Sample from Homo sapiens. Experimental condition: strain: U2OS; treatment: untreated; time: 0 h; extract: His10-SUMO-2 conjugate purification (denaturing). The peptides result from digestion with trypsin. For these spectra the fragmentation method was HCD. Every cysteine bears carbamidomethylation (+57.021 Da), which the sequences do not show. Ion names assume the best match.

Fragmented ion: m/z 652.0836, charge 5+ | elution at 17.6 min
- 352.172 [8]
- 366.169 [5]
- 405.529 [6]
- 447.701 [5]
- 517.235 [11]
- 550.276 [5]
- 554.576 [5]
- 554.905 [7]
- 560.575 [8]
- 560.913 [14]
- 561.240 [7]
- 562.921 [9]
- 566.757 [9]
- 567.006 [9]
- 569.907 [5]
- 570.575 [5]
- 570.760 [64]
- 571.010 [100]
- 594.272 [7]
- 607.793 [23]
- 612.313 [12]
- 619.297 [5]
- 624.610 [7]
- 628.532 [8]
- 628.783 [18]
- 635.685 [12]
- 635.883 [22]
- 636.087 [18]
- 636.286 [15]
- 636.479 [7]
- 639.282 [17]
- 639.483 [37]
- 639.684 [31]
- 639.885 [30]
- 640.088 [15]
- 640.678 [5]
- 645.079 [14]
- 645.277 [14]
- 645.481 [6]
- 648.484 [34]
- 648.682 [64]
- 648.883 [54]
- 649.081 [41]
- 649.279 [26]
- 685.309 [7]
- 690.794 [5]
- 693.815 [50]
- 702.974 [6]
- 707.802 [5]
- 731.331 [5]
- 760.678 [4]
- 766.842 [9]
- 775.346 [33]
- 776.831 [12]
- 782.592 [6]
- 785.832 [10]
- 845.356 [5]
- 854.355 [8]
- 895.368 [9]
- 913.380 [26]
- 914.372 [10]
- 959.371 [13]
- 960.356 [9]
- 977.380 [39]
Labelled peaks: 612.313 (y6); 550.276 (y10++); 607.793 (y11++); 405.529 (y11+++); 693.815 (y13++); 775.346 (y14++); 517.235 (y14+++); 562.921 (y15+++); 624.610 (y17+++); 760.678 (y20+++); 977.380 (b9); 785.832 (b14++); 854.355 (b15++); 569.907 (b15+++); 685.309 (y13-NH3++); 766.842 (y14-NH3++); 913.380 (b9-CH4SO); 959.371 (b9-H2O); 960.356 (b9-NH3); 776.831 (b14-H2O++); 845.356 (b15-H2O++); 639.282 (p-CH4SO^5); 648.484 (p-H2O^5); 648.682 (p-NH3^5); 639.483 (p-CH4SO^5 isotope); 639.684 (p-CH4SO^5 2nd isotope); 639.885 (p-CH4SO^5 3rd isotope); 648.883 (p-NH3^5 isotope); 649.081 (p-NH3^5 2nd isotope); 649.279 (p-NH3^5 3rd isotope)
Best match: EGSRPMM[Oxidation]GDHRDGQHYGDDRHGHGGPPER - 45%; or EGSRPM[Oxidation]MGDHRDGQHYGDDRHGHGGPPER - 40%
Same sequence; the site is what is uncertain.
Protein match: Scaffold attachment factor B2 (SAFB2, Q14151)
Protein positions: 785-813
Protein's organism: Homo sapiens
Measured neutral mass: 3255.382 Da